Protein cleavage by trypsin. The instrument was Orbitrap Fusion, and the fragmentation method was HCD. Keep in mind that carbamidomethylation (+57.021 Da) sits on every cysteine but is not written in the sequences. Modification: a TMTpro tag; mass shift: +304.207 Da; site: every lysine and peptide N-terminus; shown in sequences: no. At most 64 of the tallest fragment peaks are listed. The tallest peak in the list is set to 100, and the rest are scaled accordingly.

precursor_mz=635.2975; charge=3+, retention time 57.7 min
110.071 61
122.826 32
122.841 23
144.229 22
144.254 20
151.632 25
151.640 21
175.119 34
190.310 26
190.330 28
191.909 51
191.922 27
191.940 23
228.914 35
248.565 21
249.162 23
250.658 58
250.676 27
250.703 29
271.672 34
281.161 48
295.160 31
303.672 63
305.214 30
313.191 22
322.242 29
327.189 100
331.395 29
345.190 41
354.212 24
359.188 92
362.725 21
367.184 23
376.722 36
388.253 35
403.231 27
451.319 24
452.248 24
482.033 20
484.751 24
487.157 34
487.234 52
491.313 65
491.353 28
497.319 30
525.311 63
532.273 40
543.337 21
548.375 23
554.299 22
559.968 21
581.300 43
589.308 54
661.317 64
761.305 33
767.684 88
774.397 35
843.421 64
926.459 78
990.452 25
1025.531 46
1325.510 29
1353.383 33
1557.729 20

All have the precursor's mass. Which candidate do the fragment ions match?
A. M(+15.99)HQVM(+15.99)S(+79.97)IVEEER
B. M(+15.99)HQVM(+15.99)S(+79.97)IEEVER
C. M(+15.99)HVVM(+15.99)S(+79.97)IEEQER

Candidate B: M(+15.99)HQVM(+15.99)S(+79.97)IEEVER.

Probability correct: 0.99
Identified fragments:
359.188 b3++
661.317 y5
843.421 y7-H3PO4
525.311 b2-CH4SO
110.071 H immonium
589.308 b2
532.273 y4
774.397 y6
175.119 y1
295.160 b2++
305.214 tag ion
403.231 y3
990.452 y8-H3PO4
452.248 b1